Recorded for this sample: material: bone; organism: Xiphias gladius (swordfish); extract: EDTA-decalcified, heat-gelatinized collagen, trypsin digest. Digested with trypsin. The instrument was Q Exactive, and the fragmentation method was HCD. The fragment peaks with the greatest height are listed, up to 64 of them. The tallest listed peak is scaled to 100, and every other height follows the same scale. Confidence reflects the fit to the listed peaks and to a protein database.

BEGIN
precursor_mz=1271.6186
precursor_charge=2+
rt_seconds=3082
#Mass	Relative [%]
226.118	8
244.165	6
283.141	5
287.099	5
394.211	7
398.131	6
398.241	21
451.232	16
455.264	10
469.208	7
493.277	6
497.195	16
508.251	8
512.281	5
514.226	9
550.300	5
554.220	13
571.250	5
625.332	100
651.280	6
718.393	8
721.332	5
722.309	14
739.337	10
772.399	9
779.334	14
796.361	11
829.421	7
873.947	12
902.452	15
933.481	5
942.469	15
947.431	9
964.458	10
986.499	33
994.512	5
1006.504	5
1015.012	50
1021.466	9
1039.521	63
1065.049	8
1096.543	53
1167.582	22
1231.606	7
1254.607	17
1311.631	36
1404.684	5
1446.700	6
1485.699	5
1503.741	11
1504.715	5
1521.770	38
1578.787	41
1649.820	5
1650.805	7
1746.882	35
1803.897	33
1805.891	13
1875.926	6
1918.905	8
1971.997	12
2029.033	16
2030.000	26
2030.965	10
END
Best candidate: unknown